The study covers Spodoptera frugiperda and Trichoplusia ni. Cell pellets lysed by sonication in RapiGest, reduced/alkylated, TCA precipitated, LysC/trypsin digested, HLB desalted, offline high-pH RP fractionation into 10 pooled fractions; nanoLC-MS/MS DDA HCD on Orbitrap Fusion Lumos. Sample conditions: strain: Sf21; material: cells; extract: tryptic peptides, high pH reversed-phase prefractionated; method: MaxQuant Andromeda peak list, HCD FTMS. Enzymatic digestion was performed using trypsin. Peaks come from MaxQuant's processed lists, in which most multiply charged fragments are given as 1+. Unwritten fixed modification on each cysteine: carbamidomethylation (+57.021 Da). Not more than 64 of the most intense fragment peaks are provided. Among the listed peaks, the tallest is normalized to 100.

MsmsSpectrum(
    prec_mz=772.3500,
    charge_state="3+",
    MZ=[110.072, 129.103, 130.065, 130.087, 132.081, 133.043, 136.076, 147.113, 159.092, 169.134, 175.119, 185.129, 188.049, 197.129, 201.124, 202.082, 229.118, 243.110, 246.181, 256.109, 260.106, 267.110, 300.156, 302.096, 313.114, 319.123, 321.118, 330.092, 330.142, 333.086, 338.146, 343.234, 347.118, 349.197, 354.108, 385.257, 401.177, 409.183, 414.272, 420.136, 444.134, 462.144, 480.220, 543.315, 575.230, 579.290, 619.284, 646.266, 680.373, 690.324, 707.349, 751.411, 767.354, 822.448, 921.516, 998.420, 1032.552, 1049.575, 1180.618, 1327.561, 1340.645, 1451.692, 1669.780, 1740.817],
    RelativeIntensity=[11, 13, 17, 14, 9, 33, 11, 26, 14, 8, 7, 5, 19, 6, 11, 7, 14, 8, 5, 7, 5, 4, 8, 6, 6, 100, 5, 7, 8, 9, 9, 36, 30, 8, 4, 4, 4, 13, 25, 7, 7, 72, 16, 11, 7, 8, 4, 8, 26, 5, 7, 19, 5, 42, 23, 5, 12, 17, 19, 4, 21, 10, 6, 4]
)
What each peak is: 110.072 (imm H), 129.103 (y1-H2O), 130.087 (y1-NH3), 133.043 (a1), 147.113 (y1), 159.092 (imm W), 169.134 (internal PV-CO), 185.129 (internal LA), 197.129 (internal PV), 201.124 (internal DL-CO), 202.082 (internal SN), 229.118 (internal DL), 243.110 (internal NQ), 246.181 (y2), 260.106 (internal MQ), 267.110 (internal HE), 300.156 (internal DLA), 319.123 (a2), 330.142 (internal SNQ), 338.146 (internal AHE), 343.234 (y3), 347.118 (b2), 401.177 (internal ASNQ), 409.183 (internal AAHE), 414.272 (y4), 420.136 (internal QCM), 444.134 (b3-H2O), 462.144 (b3), 543.315 (y5), 575.230 (b4), 646.266 (b5), 680.373 (y6), 751.411 (y7), 822.448 (y8), 921.516 (y9), 1032.552 (y10-NH3), 1049.575 (y10), 1180.618 (y11), 1340.645 (y12), 1669.780 (y15), 1740.817 (y16)
First choice: CWDLASNQCMQVAAHEAPVK [99%]
Mods: only the fixed ones; Chemical formula: C97H151N29O31S3; Theoretical neutral mass: 2314.0293 Da; Precursor mass error: -0.5 ppm; Share of listed intensity explained: 80%; Bond coverage: 16 of 19; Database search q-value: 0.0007